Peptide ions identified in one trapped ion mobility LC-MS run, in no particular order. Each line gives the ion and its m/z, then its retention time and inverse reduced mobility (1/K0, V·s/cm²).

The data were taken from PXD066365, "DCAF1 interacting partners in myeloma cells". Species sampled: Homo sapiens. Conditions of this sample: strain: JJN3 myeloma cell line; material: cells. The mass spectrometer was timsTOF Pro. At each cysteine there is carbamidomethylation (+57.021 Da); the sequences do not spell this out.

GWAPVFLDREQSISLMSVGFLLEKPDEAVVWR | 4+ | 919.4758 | 113.5 min | 1.143
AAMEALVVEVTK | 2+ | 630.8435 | 82.4 min | 0.926
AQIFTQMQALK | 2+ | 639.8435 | 73.9 min | 0.943
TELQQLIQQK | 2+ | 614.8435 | 66.1 min | 0.911
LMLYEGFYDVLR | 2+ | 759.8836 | 105.7 min | 1.034
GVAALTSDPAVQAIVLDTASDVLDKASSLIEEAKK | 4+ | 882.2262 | 118.6 min | 1.101
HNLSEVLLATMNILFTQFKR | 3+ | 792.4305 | 118.8 min | 1.072
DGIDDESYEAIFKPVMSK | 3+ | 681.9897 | 94.6 min | 0.955
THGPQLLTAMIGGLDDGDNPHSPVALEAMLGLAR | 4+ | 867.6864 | 110.9 min | 1.091
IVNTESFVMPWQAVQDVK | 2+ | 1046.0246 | 102.5 min | 1.185
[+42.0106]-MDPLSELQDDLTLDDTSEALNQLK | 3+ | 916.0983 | 117.6 min | 0.991
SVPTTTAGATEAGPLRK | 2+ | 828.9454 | 43.8 min | 1.118
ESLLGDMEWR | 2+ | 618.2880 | 90.1 min | 0.894
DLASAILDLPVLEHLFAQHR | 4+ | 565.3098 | 115.6 min | 0.857
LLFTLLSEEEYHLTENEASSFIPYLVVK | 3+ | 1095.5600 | 116.6 min | 1.120
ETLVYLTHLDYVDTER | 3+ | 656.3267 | 89.3 min | 0.867
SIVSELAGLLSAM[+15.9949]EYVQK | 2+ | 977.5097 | 113.1 min | 1.266
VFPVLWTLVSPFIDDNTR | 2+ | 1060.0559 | 118.8 min | 1.192
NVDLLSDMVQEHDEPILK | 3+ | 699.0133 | 94.5 min | 0.927
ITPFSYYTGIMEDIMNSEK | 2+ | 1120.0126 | 116.3 min | 1.242
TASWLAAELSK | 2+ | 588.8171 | 78.6 min | 0.883
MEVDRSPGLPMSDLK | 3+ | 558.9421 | 68.1 min | 0.784
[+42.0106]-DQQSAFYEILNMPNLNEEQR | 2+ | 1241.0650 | 105.7 min | 1.270
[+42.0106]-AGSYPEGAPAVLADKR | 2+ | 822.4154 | 68.4 min | 1.109
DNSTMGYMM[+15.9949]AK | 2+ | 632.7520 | 47.2 min | 0.902
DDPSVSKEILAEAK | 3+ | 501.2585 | 63.6 min | 0.769
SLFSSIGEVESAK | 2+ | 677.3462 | 82.8 min | 0.950
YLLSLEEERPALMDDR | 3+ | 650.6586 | 87.1 min | 0.869
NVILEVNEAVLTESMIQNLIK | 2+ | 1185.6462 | 116.8 min | 1.284
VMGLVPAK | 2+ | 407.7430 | 47.9 min | 0.756
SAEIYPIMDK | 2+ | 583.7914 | 63.8 min | 0.886
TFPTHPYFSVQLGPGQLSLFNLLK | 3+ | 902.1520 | 111.9 min | 1.011
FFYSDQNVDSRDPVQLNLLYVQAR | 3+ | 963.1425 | 98.7 min | 1.013
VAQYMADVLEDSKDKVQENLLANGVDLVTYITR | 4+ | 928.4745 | 112.0 min | 0.962
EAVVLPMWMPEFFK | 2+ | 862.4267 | 113.8 min | 1.073
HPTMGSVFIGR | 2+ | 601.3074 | 54.0 min | 0.901
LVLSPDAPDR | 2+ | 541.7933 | 53.1 min | 0.839
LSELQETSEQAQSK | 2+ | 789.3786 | 42.2 min | 0.991
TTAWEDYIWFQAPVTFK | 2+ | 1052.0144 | 110.6 min | 1.183
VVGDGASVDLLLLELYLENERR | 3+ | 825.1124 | 110.6 min | 1.047
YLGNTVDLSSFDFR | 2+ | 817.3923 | 96.8 min | 1.040
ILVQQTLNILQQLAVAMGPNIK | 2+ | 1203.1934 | 118.7 min | 1.295
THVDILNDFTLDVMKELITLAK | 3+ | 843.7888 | 118.7 min | 1.069
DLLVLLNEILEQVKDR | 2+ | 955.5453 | 118.9 min | 1.244
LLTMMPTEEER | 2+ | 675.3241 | 67.6 min | 0.936
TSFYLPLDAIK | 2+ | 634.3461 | 96.5 min | 0.948
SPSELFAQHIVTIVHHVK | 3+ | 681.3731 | 80.6 min | 0.922